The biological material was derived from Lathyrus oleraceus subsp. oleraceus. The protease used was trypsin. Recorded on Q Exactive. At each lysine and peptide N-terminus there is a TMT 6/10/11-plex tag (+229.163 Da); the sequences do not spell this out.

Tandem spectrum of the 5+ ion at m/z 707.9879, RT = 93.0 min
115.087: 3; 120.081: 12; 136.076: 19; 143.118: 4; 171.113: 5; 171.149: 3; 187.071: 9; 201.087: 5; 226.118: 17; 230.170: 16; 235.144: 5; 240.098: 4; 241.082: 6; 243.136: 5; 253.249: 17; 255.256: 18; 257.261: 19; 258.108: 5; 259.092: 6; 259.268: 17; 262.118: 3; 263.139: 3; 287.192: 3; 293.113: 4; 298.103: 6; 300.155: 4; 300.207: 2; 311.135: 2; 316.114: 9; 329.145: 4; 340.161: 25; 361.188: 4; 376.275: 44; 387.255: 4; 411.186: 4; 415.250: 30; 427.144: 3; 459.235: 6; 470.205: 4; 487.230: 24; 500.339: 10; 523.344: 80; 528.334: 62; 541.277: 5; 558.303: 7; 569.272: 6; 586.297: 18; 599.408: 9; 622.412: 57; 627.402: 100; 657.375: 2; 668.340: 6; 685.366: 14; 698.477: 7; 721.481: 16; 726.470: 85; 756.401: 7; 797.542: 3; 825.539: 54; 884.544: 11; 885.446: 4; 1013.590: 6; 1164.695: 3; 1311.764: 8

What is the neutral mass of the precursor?
3534.903 Da, i.e. (m/z − 1.00728) × 5.

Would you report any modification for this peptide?
No, nothing to report.

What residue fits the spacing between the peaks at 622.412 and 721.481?
The spacing comes out at 99.069. That corresponds to valine (V), residue mass 99.068.

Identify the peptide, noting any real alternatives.
GQLVVVPQNFVVAEQAGEEEGLEYVVFK
Conf.: high, 99%

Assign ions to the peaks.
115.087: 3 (none); 120.081: 12 (immonium F); 136.076: 19 (immonium Y); 143.118: 4 (int. VA-CO); 171.113: 5 (int. VA); 171.149: 3 (none); 187.071: 9 (int. GE); 201.087: 5 (int. AE); 226.118: 17 (int. PQ); 230.170: 16 (tag ion); 235.144: 5 (int. YV-CO); 240.098: 4 (int. EQ-H2O); 241.082: 6 (int. EE-H2O); 243.136: 5 (int. LE); 253.249: 17 (none); 255.256: 18 (none); 257.261: 19 (none); 258.108: 5 (int. EQ); 259.092: 6 (int. EE); 259.268: 17 (none); 262.118: 3 (int. NF); 263.139: 3 (int. YV); 287.192: 3 (b1); 293.113: 4 (int. EY); 298.103: 6 (int. GEE-H2O); 300.155: 4 (int. VAE); 300.207: 2 (none); 311.135: 2 (int. AEQ-H2O); 316.114: 9 (int. GEE); 329.145: 4 (int. AEQ); 340.161: 25 (int. PQN); 361.188: 4 (int. NFV); 376.275: 44 (y1); 387.255: 4 (a2); 411.186: 4 (none); 415.250: 30 (b2); 427.144: 3 (none); 459.235: 6 (none); 470.205: 4 (none); 487.230: 24 (int. PQNF); 500.339: 10 (a3); 523.344: 80 (y2); 528.334: 62 (b3); 541.277: 5 (none); 558.303: 7 (none); 569.272: 6 (none); 586.297: 18 (int. PQNFV); 599.408: 9 (a4); 622.412: 57 (y3); 627.402: 100 (b4); 657.375: 2 (none); 668.340: 6 (none); 685.366: 14 (int. PQNFVV); 698.477: 7 (a5); 721.481: 16 (y4); 726.470: 85 (b5); 756.401: 7 (none); 797.542: 3 (a6); 825.539: 54 (b6); 884.544: 11 (y5); 885.446: 4 (none); 1013.590: 6 (y6); 1164.695: 3 (b9); 1311.764: 8 (b10)

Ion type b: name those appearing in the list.
b1, b2, b3, b4, b5, b6, b9 and b10.